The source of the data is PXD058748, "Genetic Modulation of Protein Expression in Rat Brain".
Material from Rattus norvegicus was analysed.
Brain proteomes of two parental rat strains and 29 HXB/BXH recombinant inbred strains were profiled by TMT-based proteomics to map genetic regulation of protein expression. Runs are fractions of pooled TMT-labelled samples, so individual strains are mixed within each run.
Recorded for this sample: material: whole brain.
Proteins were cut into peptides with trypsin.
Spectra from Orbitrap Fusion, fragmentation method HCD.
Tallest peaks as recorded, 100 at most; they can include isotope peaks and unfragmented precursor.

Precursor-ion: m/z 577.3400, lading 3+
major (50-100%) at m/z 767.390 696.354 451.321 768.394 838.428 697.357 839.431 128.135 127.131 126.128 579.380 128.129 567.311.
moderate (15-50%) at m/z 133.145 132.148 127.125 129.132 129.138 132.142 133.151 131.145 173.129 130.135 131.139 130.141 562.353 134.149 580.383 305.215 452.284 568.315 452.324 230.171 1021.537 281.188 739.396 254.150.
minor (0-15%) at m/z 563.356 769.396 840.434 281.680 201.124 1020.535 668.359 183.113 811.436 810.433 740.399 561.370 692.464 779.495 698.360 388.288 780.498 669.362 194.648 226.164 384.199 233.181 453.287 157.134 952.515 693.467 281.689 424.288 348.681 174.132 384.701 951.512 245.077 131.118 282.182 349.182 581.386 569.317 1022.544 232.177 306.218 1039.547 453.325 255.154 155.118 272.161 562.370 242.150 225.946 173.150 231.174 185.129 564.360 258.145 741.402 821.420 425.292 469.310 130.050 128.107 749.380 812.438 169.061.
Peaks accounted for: 451.321: y1 | 226.164: y1(2+) | 579.380: y2 | 692.464: y3 | 779.495: y4 | 452.284: b1 | 567.311: b2 | 696.354: b3 | 767.390: b4 | 838.428: b5 | 951.512: b6 | 561.370: y2-H2O | 562.353: y2-NH3 | 281.680: y2-NH3(2+) | 749.380: b4-H2O | 1020.535: b7-H2O | 424.288: a1 | 668.359: a3 | 739.396: a4 | 810.433: a5 | 157.134: AL-CO internal | 173.129: LS-CO internal | 183.113: LS-H2O internal | 185.129: AL internal | 201.124: LS internal | 242.150: IQ internal | 245.077: DE internal | 254.150: ALS-H2O internal | 272.161: ALS internal | 305.215: intact tag | 126.128: reporter | 127.125: reporter | 127.131: reporter | 128.129: reporter | 128.135: reporter | 129.132: reporter | 129.138: reporter | 130.135: reporter | 130.141: reporter | 131.139: reporter | 131.145: reporter | 132.142: reporter | 132.148: reporter | 133.145: reporter | 133.151: reporter | 134.149: reporter | 174.132: LS-CO internal 13C | 255.154: ALS-H2O internal 13C | 282.182: y2-NH3(2+) 13C | 306.218: intact tag 13C | 425.292: a1 13C | 452.324: y1 13C | 453.287: b1 13C | 453.325: y1 13C2 | 562.370: y2-H2O 13C | 563.356: y2-NH3 13C | 564.360: y2-NH3 13C2 | 568.315: b2 13C | 569.317: b2 13C2 | 580.383: y2 13C | 581.386: y2 13C2 | 669.362: a3 13C | 693.467: y3 13C | 697.357: b3 13C | 698.360: b3 13C2 | 740.399: a4 13C | 741.402: a4 13C2 | 768.394: b4 13C | 769.396: b4 13C2 | 780.498: y4 13C | 839.431: b5 13C | 840.434: b5 13C2
Suggested sequence: [TMTpro]-FDEAALSIQK[TMTpro]
Posterior probability: 99%
Lower-ranked matches: none in contention
Molecular formula: C66[13C]14H130N14[15N]4O23
Precursor mass error: +4.3 ppm
Intensity explained: 92%
Bond coverage: 9 of 9
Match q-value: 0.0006
Observed mass: 1728.998 Da
Order not shown by the fragments: none